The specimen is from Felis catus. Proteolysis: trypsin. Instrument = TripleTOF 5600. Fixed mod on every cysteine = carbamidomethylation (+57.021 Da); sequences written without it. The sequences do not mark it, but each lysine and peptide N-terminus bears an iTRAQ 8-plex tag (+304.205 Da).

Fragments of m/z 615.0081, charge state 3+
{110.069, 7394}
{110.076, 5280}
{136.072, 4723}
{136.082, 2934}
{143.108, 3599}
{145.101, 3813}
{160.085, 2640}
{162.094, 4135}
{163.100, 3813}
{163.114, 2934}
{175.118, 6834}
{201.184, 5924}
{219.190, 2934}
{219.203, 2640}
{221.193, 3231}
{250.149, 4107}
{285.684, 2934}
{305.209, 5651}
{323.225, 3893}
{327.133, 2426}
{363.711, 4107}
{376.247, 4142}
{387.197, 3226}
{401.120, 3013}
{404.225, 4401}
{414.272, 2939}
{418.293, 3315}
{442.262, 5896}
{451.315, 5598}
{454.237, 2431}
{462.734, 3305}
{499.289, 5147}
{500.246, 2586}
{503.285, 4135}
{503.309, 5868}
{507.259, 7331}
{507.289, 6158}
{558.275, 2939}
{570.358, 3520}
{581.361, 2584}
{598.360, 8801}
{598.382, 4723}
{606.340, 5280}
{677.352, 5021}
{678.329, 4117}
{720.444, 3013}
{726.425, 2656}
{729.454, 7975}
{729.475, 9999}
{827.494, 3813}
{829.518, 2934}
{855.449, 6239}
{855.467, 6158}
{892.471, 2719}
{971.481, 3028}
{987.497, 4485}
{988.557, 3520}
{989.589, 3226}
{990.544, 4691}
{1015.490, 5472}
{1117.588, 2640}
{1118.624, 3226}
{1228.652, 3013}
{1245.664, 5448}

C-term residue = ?
Residue: arginine (R).

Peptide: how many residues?
It has 13 residues.

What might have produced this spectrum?
HGVQECVLLVTQR
Estimated probability: 99%
Alternatives: n/a

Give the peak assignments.
175.12 -> y1, 404.23 -> y3, 503.29 -> y4, 729.45 -> y6, 988.56 -> y8, 1117.59 -> y9, 1245.66 -> y10, 499.29 -> b2, 250.15 -> b2²⁺, 598.36 -> b3, 726.43 -> b4, 363.71 -> b4²⁺, 855.47 -> b5, 1015.49 -> b6, 387.20 -> y3-NH3, 1228.65 -> y10-NH3, 414.27 -> a1, 570.36 -> a3, 987.50 -> a6, 442.26 -> int. LVTQ, 110.07 -> H immonium

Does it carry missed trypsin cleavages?
None present.